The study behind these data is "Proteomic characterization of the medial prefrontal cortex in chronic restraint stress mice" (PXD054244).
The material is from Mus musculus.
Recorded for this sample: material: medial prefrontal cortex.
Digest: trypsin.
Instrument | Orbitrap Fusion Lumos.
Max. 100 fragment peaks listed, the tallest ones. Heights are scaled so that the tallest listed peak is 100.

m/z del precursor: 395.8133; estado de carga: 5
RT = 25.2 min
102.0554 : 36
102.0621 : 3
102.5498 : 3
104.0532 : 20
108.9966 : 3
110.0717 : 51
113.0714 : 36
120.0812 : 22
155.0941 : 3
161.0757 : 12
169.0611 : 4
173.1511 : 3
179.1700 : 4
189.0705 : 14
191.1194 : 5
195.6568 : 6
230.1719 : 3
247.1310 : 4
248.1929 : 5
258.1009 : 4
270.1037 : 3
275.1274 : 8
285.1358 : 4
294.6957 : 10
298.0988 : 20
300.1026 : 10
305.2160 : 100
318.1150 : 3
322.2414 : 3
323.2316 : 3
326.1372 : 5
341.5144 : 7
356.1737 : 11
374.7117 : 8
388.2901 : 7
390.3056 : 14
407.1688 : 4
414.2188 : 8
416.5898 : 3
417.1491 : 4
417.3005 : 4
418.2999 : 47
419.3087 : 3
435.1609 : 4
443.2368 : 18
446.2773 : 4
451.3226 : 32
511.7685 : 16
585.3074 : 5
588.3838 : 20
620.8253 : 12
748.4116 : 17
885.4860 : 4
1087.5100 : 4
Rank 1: (tmtpro)-LEGMAFHHC(cam)HK(tmtpro) (very high)
PTMs: a TMTpro tag on the N-terminus, carbamidomethylation on C9 and a TMTpro tag on K11
Calculated monoisotopic mass: 1974.0213 Da
Precursor error: +4.4 ppm
Bond coverage: 8 of 10
Source protein: Probable proton-coupled zinc antiporter SLC30A3 (Slc30a3, P97441)
Observed mass: 1974.030 Da
Order not fixed by the main ion series: E2-M4
Annotated peaks:
451.3226 → y1
588.3838 → y2
294.6957 → y2^2+
748.4116 → y3
374.7117 → y3^2+
885.4860 → y4
443.2368 → y4^2+
511.7685 → y5^2+
341.5144 → y5^3+
585.3074 → y6^2+
620.8253 → y7^2+
414.2188 → y7^3+
418.2999 → b1
390.3056 → a1
161.0757 → internal GM-CO
189.0705 → internal GM
247.1310 → internal HH-CO
270.1037 → internal HC(cam)-CO
275.1274 → internal HH
285.1358 → internal FH
298.0988 → internal HC(cam)
300.1026 → internal EGM-H2O
318.1150 → internal EGM
356.1737 → internal AFH
435.1609 → internal HHC(cam)
102.0554 → Imm-E
104.0532 → Imm-M
110.0717 → Imm-H
120.0812 → Imm-F
305.2160 → whole tag